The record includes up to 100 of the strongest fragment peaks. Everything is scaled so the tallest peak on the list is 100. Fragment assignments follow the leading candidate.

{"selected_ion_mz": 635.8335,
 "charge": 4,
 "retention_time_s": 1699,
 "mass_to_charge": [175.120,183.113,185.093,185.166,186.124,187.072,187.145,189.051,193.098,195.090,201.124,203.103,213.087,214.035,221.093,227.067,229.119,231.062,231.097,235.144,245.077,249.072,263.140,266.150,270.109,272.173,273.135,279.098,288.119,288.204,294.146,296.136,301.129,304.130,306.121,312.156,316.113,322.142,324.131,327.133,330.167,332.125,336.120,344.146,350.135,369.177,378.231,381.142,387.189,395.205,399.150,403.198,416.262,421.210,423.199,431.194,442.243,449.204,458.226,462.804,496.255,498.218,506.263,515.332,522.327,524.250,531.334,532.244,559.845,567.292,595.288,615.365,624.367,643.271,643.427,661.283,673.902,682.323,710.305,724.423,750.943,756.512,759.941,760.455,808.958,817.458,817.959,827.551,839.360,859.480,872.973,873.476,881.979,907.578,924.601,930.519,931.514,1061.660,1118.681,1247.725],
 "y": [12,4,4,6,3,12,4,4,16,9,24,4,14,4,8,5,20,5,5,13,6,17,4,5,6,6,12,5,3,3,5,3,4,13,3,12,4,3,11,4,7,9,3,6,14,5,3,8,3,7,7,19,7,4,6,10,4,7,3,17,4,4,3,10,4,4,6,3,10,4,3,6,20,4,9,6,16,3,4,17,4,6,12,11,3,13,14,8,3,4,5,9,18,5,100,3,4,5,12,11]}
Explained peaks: 175.120 y(1) | 183.113 internal TV-H2O | 187.072 b(2) | 193.098 internal GY-CO | 195.090 internal GH | 201.124 internal TV | 203.103 internal ET-CO | 213.087 internal ET-H2O | 221.093 internal GY | 227.067 internal ED-H2O | 229.119 internal VE | 231.097 internal ET | 235.144 internal YV-CO | 245.077 internal ED | 263.140 internal YV | 270.109 internal DAT-H2O | 288.119 internal DAT | 288.204 y(2) | 306.121 internal EGH-H2O | 312.156 internal VET-H2O | 316.113 internal EDA | 322.142 a(3) | 324.131 internal EGH | 330.167 internal VET | 332.125 b(3)-H2O | 344.146 internal VED | 350.135 b(3) | 387.189 internal DATV | 416.262 y(3) | 421.210 a(4) | 423.199 internal VEGH | 431.194 b(4)-H2O | 449.204 b(4) | 462.804 y(8) 2+ | 515.332 y(4) | 531.334 y(9) 2+ | 559.845 y(10) 2+ | 615.365 y(11)-H2O 2+ | 624.367 y(11) 2+ | 643.427 y(5) | 661.283 b(6)-H2O | 673.902 y(12) 2+ | 724.423 y(13) 2+ | 750.943 y(14)-H2O 2+ | 756.512 y(6) | 759.941 y(14) 2+ | 817.458 y(15) 2+ | 817.959 y(15) 2+ isotope | 827.551 y(7) | 872.973 y(16)-H2O 2+ | 873.476 y(16)-H2O 2+ isotope | 881.979 y(16) 2+ | 907.578 y(8)-NH3 | 924.601 y(8) | 931.514 y(17) 2+ | 1061.660 y(9) | 1118.681 y(10) | 1247.725 y(11)
Candidates:
1) EGYVETVEDATVEGHPALKVQLR, probability 0.99
Formula: C111H178N30O38 | Backbone bonds with an ion: 20 of 22 | Protein: Small ribosomal subunit protein uS8 (rpsH, A0A0K2G9M0) | Position in protein: 42-64 | Protein's organism: Nitrospira moscoviensis | Residues the ladder does not order: E1-G2, E5-T6

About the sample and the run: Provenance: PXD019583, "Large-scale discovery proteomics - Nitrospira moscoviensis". Species sampled: Nitrospira moscoviensis. The peptides come from proteins digested with trypsin. Instrument used: Q Exactive.